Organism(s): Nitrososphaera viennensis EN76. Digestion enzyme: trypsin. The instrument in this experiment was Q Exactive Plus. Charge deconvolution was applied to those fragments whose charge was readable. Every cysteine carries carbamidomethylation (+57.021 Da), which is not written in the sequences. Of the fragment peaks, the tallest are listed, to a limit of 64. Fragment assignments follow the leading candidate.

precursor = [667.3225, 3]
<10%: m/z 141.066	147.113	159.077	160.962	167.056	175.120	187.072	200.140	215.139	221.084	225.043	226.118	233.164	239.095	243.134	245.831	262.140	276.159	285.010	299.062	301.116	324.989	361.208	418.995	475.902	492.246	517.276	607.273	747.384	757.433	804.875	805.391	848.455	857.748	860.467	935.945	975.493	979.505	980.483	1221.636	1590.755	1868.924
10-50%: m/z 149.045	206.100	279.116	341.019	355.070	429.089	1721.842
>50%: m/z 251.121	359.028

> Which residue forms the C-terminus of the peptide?
That is lysine (K).

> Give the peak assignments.
y1 +K at 147.113, y2 +D at 262.140, y3 +V at 361.208, y4 +M at 492.246, y5 +D at 607.273, y7 +LK at 848.455, y8 +M at 979.505, y10 +NK at 1221.636, y13++ +EEE at 804.875, y14 +L at 1721.842, y15 +F at 1868.924, b2 +MF at 279.116, y13-H2O at 1590.755, a2 at 251.121

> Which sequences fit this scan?
1) MFLEEENKMLKDMVDK - near certain, 99%

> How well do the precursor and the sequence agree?
Calculated m/z 667.3228 implies an error of -0.4 ppm.